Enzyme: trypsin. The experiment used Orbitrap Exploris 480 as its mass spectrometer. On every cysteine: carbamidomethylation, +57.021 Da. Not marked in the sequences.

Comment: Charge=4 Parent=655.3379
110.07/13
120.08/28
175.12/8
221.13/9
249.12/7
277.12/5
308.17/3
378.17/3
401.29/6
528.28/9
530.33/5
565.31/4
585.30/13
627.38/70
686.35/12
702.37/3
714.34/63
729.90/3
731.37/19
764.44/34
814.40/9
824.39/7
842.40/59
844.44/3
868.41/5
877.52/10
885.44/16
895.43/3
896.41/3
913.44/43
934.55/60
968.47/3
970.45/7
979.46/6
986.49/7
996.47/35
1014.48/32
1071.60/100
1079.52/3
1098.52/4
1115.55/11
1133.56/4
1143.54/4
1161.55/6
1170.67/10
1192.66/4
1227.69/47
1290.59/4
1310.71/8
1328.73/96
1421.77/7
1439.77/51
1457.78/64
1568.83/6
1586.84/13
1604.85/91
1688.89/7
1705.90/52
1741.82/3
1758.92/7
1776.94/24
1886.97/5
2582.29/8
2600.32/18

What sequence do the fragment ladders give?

The neutral mass of the precursor (m/z 655.3379, 4+) is 2617.322 Da.

From a start of water plus a proton (19.018), the y ions read from the C-terminal end:
y1 175.12: +156.10 = R
y3 401.29: +226.17 = maybe L/I + L/I
y4 530.33: +129.04 = E
y5 627.38: +97.05 = P
y6 764.44: +137.06 = H
y7 877.52: +113.08 = L/I
y8 934.55: +57.03 = G
y9 1071.60: +137.05 = H
y10 1170.67: +99.07 = V
y11 1227.69: +57.02 = G
y12 1328.73: +101.04 = T
y13 1457.78: +129.05 = E
y14 1604.85: +147.07 = F
y15 1705.90: +101.05 = T
y16 1776.94: +71.04 = A
Beyond the last y ion, up to the whole peptide (MH+): 841.39 = a gap (residues unknown)

Stepping through the b ions from the N-terminus, beginning from a proton (1.007):
b(n) 528.28: +527.27 = a gap (residues unknown)
b(n) 585.30: +57.02 = G
b(n) 714.34: +129.04 = E
b(n) 842.40: +128.06 = Q
b(n) 913.44: +71.04 = A
b(n) 1014.48: +101.04 = T
b(n) 1161.55: +147.07 = F
b(n) 1290.59: +129.04 = E
b(n) 1741.82: +451.23 = a gap (residues unknown)

That gives (527.27 Da)GEQATFETGVHGLHPE(226.17 Da)R; these steps do not settle the rest. L is written for L/I.

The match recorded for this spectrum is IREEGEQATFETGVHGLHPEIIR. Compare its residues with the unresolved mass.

- IREE: calculated 527.270, observed 527.27
- II: calculated 226.168, observed 226.17
Its calculated mass is 2617.325 Da, and the precursor gives 2617.322.

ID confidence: confident
Fragment matches: [(175.12, "y(1)"), (401.29, "y(3)"), (530.33, "y(4)"), (627.38, "y(5)"), (764.44, "y(6)"), (877.52, "y(7)"), (934.55, "y(8)"), (1071.60, "y(9)"), (1170.67, "y(10)"), (1227.69, "y(11)"), (1328.73, "y(12)"), (1457.78, "y(13)"), (1604.85, "y(14)"), (1705.90, "y(15)"), (1776.94, "y(16)"), (528.28, "b(4)"), (585.30, "b(5)"), (714.34, "b(6)"), (842.40, "b(7)"), (913.44, "b(8)"), (1014.48, "b(9)"), (1161.55, "b(10)"), (1290.59, "b(11)"), (1741.82, "b(16)"), (996.47, "b(18)++"), (1439.77, "y(13)-H2O"), (1586.84, "y(14)-H2O"), (1758.92, "y(16)-H2O"), (1886.97, "y(17)-H2O"), (824.39, "b(7)-H2O"), (895.43, "b(8)-H2O"), (896.41, "b(8)-NH3"), (1143.54, "b(10)-H2O"), (686.35, "a(6)"), (814.40, "a(7)"), (885.44, "a(8)"), (986.49, "a(9)"), (1133.56, "a(10)"), (221.13, "internal-TF-CO"), (249.12, "internal-TF"), (277.12, "internal-FE"), (308.17, "internal-HGL"), (378.17, "internal-TFE"), (120.08, "Imm-F")]